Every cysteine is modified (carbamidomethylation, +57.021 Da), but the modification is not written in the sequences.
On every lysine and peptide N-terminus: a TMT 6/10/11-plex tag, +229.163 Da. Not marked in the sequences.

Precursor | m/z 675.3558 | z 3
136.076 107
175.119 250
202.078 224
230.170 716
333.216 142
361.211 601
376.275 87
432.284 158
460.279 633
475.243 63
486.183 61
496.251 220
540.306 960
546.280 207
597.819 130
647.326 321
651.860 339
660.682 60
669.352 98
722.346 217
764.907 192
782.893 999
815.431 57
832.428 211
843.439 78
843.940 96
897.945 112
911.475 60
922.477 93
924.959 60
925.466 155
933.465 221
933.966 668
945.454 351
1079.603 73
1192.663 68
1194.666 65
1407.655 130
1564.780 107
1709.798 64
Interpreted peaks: 175.12 -> y1+, 496.25 -> y4+, 722.35 -> y6+, 1079.60 -> y7+, 540.31 -> y7++, 597.82 -> y8++, 1564.78 -> y12+, 782.89 -> y12++, 832.43 -> y13++, 361.21 -> b1+, 460.28 -> b2+, 945.45 -> b7+, 651.86 -> b8++, 764.91 -> b10++, 815.43 -> b11++, 843.94 -> b12++, 925.47 -> b13++, 333.22 -> a1+, 432.28 -> a2+, 669.35 -> precursor-H2O+++, 486.18 -> int. PGSED, 843.44 -> int. PGSEDK, 136.08 -> Y immonium, 230.17 -> cleaved tag
Shortlist:
1) MVPGSEDKPETGYR, probability 99%
Theoretical neutral mass: 2023.0450 Da
Mass error: +0.3 ppm
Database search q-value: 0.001
Measured neutral mass: 2023.046 Da
Order not fixed by the main ion series: P3-E6, P9-E10

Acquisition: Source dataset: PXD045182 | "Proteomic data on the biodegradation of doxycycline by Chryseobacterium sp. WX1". Derived from Chryseobacterium sp. P567. Sample conditions: strain: WX1; material: cells; time: 24 h; medium: doxycycline degradation medium. The protease used was trypsin. Peptides were fragmented with HCD and the spectra were recorded on Orbitrap Exploris 480.